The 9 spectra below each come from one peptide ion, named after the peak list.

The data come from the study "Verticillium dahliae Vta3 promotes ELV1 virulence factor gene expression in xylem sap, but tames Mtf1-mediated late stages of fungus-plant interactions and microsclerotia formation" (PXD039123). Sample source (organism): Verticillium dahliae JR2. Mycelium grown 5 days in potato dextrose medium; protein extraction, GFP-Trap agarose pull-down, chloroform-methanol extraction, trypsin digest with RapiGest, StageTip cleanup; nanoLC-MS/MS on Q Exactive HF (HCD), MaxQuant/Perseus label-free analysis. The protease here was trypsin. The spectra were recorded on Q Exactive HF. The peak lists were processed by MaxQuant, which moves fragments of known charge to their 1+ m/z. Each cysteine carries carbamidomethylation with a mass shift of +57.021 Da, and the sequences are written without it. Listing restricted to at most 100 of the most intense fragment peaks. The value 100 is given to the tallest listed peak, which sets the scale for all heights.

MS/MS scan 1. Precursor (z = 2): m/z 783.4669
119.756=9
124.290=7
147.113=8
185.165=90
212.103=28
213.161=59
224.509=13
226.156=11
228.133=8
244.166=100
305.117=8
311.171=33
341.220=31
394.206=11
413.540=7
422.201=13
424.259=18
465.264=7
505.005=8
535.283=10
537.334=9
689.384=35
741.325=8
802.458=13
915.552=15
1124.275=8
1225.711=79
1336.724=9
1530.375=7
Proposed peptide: IVQPNVLIGTSTVPK
Match confidence: very strong
Mods: none | Explained intensity: 81% | Cleavages seen: 7 of 14
Marked peaks:
244.166 → y2
185.165 → a2
1225.711 → y12
213.161 → b2
689.384 → y7
311.171 → int. PNV
341.220 → b3
212.103 → int. PN
424.259 → int. PNVL
915.552 → y9
802.458 → y8
226.156 → y2-H2O
535.283 → b5-NH3
147.113 → y1
228.133 → int. VQ

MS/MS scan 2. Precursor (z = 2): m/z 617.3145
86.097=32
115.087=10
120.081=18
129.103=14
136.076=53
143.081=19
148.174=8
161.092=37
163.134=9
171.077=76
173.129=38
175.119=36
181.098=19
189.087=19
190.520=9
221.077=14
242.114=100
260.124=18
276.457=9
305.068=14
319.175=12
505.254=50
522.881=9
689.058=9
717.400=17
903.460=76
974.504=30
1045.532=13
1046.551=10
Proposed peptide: TSAAGEVLWSGR
Match confidence: very strong
Mods: none | Explained intensity: 70% | Cleavages seen: 7 of 11 | Protein match: Beta-hexosaminidase (BJF96_g4710, A0A2J8DRV9)
Marked peaks:
242.114 → b3-H2O
903.460 → y8
171.077 → b2-H2O
505.254 → y4
161.092 → a2
175.119 → y1
86.097 → Imm-L/I
974.504 → y9
189.087 → b2
143.081 → int. AA
260.124 → b3
717.400 → y6
1045.532 → y10
319.175 → y3
115.087 → int. AA-CO

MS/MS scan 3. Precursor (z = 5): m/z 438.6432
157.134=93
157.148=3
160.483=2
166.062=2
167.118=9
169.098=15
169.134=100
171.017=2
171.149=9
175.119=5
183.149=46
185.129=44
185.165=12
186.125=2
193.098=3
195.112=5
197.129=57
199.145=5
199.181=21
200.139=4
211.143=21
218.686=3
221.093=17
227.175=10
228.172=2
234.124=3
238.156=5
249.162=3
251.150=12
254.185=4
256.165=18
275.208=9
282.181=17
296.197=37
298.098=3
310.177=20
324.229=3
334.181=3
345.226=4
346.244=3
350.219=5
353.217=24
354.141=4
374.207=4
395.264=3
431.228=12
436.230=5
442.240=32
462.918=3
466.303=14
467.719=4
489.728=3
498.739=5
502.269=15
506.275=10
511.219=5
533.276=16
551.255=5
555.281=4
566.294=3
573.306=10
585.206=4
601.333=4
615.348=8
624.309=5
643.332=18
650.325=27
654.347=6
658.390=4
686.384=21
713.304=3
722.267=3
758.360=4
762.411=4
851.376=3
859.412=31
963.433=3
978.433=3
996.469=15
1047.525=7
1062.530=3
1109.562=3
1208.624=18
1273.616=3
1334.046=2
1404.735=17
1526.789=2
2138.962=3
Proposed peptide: AIAPIYGVPVVLHTDHCAKK
Match confidence: very strong
Mods: only the fixed ones | Explained intensity: 44% | Cleavages seen: 16 of 19 | Protein match: Fructose-bisphosphate aldolase (BJF96_g46, A0A2J8D910)
Marked peaks:
157.134 → a2
185.129 → b2
296.197 → int. VPV
859.412 → y7
353.217 → b4
686.384 → b7
1208.624 → y10
643.332 → y5
256.165 → b3
1404.735 → y12
282.181 → int. IAP
996.469 → y8
466.303 → b5
431.228 → int. PIYG
506.275 → y4
275.208 → y2
167.118 → b2-H2O
654.347 → y11^2
238.156 → b3-H2O
350.219 → int. VLH
498.739 → y8^2
758.360 → y6
374.207 → int. PIY
354.141 → int. HTD
555.281 → y9^2
658.390 → a7
489.728 → y8-H2O^2
395.264 → int. IAPI
346.244 → y3
1109.562 → y9
228.172 → a3

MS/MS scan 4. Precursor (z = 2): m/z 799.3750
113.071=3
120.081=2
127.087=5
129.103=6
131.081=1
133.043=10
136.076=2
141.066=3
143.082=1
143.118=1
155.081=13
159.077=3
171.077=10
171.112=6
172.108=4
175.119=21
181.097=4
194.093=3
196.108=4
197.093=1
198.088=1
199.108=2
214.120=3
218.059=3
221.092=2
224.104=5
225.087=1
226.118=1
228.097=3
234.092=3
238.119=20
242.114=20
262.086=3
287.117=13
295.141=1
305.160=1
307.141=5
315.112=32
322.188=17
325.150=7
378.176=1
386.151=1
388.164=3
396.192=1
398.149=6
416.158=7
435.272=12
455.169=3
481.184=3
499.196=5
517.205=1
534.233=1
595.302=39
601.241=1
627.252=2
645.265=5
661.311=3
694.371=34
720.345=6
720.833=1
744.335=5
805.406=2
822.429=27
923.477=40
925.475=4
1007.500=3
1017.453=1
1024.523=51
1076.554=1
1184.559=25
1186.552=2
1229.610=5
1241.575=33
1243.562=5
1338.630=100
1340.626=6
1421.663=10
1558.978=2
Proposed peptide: ASTPGCTTQVCLFR
Match confidence: very strong
Mods: only the fixed ones | Explained intensity: 79% | Cleavages seen: 12 of 13 | Protein match: thioredoxin-dependent peroxiredoxin (BJF96_g2631, A0A2J8CB00)
Marked peaks:
1338.630 → y11
1024.523 → y8
923.477 → y7
595.302 → y4
694.371 → y5
1241.575 → y10
315.112 → int. PGC
822.429 → y6
1184.559 → y9
175.119 → y1
242.114 → b3-H2O
322.188 → y2
155.081 → int. PG
435.272 → y3
1421.663 → y12-H2O
133.043 → Imm-C(cam)
416.158 → int. TPGC
720.345 → y12^2
171.112 → int. TP-CO
645.265 → int. PGCTTQ
127.087 → int. PG-CO
181.097 → int. TP-H2O
262.086 → int. CT
661.311 → y11-NH3^2
159.077 → b2
1007.500 → y8-NH3
141.066 → b2-H2O
388.164 → int. QVC
218.059 → int. GC
234.092 → int. CT-CO
120.081 → Imm-F
199.108 → int. TP
805.406 → y6-NH3
517.205 → int. PGCTT
131.081 → a2
396.192 → b5-H2O
305.160 → y2-NH3

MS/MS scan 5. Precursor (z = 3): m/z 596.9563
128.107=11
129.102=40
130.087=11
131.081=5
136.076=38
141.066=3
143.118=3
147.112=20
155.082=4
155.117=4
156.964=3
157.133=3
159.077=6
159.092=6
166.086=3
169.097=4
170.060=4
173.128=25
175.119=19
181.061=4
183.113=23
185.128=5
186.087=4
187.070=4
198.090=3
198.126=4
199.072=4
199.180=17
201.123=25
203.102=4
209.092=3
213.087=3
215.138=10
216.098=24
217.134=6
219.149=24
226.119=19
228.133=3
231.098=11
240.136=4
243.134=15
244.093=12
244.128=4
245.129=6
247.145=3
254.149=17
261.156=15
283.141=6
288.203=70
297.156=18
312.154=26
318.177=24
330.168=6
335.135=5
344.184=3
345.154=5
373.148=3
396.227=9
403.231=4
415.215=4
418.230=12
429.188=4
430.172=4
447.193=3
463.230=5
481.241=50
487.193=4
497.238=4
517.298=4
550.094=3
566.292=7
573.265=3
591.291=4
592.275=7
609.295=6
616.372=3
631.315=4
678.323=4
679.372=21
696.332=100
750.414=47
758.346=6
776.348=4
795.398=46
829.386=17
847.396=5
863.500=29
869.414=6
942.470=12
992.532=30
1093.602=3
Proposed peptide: ASIEGGFGGAFVSQYGNK
Match confidence: very strong
Mods: none | Explained intensity: 44% | Cleavages seen: 9 of 17 | Protein match: Short chain dehydrogenase (BJF96_g1729, A0A2J8F3Z6)
Marked peaks:
696.332 → y6
481.241 → y4
795.398 → y7
129.102 → y1-H2O
136.076 → Imm-Y
312.154 → int. SIE-H2O
318.177 → y3
147.112 → y1
254.149 → b3-H2O
829.386 → b10-H2O
261.156 → y2
244.093 → int. EGG
942.470 → y8
130.087 → y1-NH3
592.275 → y5-NH3
609.295 → y5
758.346 → b9-H2O
159.077 → b2
330.168 → int. SIE
335.135 → int. YGN
463.230 → y8-NH3^2
131.081 → y2^2
847.396 → b10
186.087 → int. GGA
497.238 → b6-H2O
244.128 → y2-NH3
678.323 → y6-H2O
141.066 → b2-H2O

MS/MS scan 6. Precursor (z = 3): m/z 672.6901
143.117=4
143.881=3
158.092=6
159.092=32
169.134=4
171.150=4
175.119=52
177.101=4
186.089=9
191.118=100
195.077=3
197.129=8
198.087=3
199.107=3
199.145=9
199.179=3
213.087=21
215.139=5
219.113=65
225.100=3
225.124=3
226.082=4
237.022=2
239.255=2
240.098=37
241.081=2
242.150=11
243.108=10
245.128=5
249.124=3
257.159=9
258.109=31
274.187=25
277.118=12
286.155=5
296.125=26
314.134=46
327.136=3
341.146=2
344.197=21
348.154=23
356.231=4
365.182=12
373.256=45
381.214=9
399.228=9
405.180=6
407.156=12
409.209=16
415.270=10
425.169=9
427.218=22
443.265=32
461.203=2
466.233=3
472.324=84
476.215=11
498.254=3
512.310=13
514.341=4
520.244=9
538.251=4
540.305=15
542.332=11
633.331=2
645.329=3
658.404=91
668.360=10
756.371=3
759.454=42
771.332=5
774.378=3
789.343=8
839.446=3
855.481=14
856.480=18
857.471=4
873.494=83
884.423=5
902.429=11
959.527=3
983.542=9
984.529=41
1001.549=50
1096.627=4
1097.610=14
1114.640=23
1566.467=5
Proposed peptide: AFEQPDTLLQNTWVVVR
Match confidence: very strong
Mods: none | Explained intensity: 80% | Cleavages seen: 13 of 16 | Protein match: tRNA(His) guanylyltransferase (BJF96_g647, A0A444S0P4)
Marked peaks:
191.118 → a2
658.404 → y5
472.324 → y4
873.494 → y7
219.113 → b2
175.119 → y1
1001.549 → y8
314.134 → int. PDT
373.256 → y3
759.454 → y6
984.529 → y8-NH3
240.098 → int. EQ-H2O
159.092 → Imm-W
258.109 → int. EQ
296.125 → int. PDT-H2O
274.187 → y2
348.154 → b3
1114.640 → y9
427.218 → int. PDTL
213.087 → int. PD
540.305 → int. PDTLL
855.481 → y7-H2O
1097.610 → y9-NH3
277.118 → int. FE
242.150 → int. LQ
476.215 → b4
902.429 → b8
243.108 → int. QN
668.360 → int. PDTLLQ
983.542 → y8-H2O
199.145 → int. VV
257.159 → y2-NH3
197.129 → int. TL-H2O
789.343 → b7
405.180 → int. FEQ
158.092 → y1-NH3
215.139 → int. TL
286.155 → int. WV
771.332 → b7-H2O
884.423 → b8-H2O
1096.627 → y9-H2O
356.231 → y3-NH3
171.150 → int. VV-CO
249.124 → int. FE-CO
341.146 → int. QPD

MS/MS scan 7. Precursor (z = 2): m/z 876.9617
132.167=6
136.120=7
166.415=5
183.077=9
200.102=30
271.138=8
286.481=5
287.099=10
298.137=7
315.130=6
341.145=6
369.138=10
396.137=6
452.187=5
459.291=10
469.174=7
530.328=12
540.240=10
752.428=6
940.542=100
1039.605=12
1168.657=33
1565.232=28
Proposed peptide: AQDNGVEVPEAIAAQLK
Match confidence: strong
Mods: none | Explained intensity: 70% | Cleavages seen: 7 of 16 | Protein match: Uncharacterized protein (BJF96_g442, A0A2J8CI76)
Marked peaks:
940.542 → y9
1168.657 → y11
200.102 → b2
530.328 → y5
1039.605 → y10
459.291 → y4
287.099 → int. DNG
183.077 → b2-NH3
271.138 → int. NGV
298.137 → int. PEA
315.130 → b3

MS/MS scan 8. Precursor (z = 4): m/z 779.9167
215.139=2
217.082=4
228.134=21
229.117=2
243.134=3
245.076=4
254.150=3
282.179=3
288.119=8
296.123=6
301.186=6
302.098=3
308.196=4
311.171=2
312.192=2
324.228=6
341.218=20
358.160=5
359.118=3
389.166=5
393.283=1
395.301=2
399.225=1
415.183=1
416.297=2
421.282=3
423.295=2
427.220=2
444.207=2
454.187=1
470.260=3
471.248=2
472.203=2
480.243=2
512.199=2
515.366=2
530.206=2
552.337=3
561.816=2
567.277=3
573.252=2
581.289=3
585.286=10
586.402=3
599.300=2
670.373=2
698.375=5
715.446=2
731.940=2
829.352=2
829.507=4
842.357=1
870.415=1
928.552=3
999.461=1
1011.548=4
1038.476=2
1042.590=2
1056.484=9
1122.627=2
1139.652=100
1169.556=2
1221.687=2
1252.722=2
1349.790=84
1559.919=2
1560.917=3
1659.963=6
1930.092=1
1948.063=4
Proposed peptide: NLIEDIGDEGITADTPIPIPNVNEAVLRK
Match confidence: very strong
Mods: none | Explained intensity: 82% | Cleavages seen: 19 of 28 | Protein match: E3 ubiquitin ligase complex SCF subunit (BJF96_g1780, A0A2J8FKD4)
Marked peaks:
1139.652 → y10
1349.790 → y12
228.134 → b2
341.218 → b3
585.286 → b5
1056.484 → b10
288.119 → int. TAD
324.228 → int. IPI
389.166 → int. TADT
698.375 → b6
358.160 → int. IED
308.196 → int. PIP
245.076 → int. ED
217.082 → int. DT
586.402 → y5
302.098 → int. GDE
470.260 → b4
421.282 → int. PIPI
928.552 → y8
243.134 → int. IE
359.118 → int. GDEG
567.277 → b5-H2O
312.192 → int. TPI
561.816 → y10-NH3^2
215.139 → int. IT
416.297 → y3
311.171 → int. PNV
471.248 → int. LIED
715.446 → y6
427.220 → int. DTPI
670.373 → a6
515.366 → y4
1042.590 → y9
731.940 → y13^2
1559.919 → y14
1122.627 → y10-NH3
1038.476 → b10-H2O
229.117 → int. DI
1169.556 → b11
999.461 → b9
870.415 → b8
415.183 → int. EDIG

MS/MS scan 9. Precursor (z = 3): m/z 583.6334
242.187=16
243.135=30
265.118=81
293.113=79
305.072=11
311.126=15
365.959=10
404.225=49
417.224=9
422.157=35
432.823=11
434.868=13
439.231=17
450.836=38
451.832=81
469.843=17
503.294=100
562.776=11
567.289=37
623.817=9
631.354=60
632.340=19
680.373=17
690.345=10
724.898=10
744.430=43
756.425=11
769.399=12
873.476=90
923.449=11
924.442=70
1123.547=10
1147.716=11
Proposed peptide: (ac)-SIKGPTPQEHEGSALR
Match confidence: strong
Mods: acetylation on the N-terminus | Explained intensity: 18% | Cleavages seen: 5 of 15 | Protein match: 6,7-dimethyl-8-ribityllumazine synthase (BJF96_g2297, A0A2J8DMF5)
Marked peaks:
503.294 → y5
243.135 → b2
632.340 → y6
769.399 → y7
1123.547 → y10
417.224 → b8-H2O^2
623.817 → b11^2